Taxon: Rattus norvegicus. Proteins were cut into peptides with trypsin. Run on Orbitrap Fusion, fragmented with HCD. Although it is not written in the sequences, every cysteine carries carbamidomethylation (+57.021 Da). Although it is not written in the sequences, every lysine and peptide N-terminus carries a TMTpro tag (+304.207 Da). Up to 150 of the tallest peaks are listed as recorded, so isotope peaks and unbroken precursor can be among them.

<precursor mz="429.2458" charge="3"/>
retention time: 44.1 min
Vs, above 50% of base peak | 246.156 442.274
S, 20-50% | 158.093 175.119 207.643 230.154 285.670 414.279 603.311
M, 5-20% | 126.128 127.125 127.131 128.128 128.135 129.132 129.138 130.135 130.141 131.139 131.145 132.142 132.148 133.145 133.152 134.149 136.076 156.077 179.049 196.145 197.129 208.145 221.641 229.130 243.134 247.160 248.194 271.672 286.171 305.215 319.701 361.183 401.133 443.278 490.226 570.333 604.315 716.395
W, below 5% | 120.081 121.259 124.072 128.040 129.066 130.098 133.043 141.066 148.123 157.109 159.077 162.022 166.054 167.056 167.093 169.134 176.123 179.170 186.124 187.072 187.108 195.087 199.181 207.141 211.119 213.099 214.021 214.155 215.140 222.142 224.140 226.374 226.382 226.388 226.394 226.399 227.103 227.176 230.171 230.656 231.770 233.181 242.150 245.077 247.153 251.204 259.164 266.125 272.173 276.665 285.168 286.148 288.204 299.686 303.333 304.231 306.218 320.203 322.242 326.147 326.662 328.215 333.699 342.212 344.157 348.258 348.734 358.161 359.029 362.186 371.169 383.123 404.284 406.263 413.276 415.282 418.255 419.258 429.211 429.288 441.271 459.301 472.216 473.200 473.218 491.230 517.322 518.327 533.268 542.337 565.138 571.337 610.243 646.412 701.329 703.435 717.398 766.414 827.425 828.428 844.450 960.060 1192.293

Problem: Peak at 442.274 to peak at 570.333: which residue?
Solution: Subtraction gives 128.059, which matches the residue mass of glutamine (Q) (128.059).

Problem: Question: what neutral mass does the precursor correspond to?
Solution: By the relation M = (m/z − 1.00728) × 3, M is 1284.716 Da.

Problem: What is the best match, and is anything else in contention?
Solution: HQLLEDAR - 99%

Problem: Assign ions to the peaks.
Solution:
126.13: reporter ion
127.13: reporter ion
127.13: reporter ion
128.13: reporter ion
128.14: reporter ion
129.13: reporter ion
129.14: reporter ion
130.14: reporter ion
130.14: reporter ion
131.14: reporter ion
131.15: reporter ion
132.14: reporter ion
132.15: reporter ion
133.15: reporter ion
133.15: reporter ion
134.15: reporter ion
157.11: y1-18
158.09: y1-17
159.08: internal DA-28
175.12: y1
176.12: y1 isotope
187.07: internal DA
199.18: internal LL-28
214.16: internal QL-28
215.14: internal LE-28
221.64: b1^2+
222.14: b1^2+ isotope
227.18: internal LL
229.13: y2-17
242.15: internal QL
243.13: internal LE
245.08: internal ED
246.16: y2
247.16: y2 isotope
276.67: b2-18^2+
285.67: b2^2+
286.17: b2^2+ isotope
305.22: cleaved tag
306.22: cleaved tag isotope
333.70: b3-17^2+
342.21: b3^2+
344.16: y3-17
358.16: internal LED
361.18: y3
362.19: y3 isotope
414.28: a1
415.28: a1 isotope
442.27: b1
443.28: b1 isotope
472.22: y4-18
473.20: y4-17
473.22: y4-18 isotope
490.23: y4
491.23: y4 isotope
542.34: a2
570.33: b2
571.34: b2 isotope
603.31: y5
604.32: y5 isotope
716.40: y6
717.40: y6 isotope
827.43: y7-17
828.43: y7-17 isotope
844.45: y7

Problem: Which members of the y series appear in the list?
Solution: y1, y2, y3, y4, y5, y6 and y7.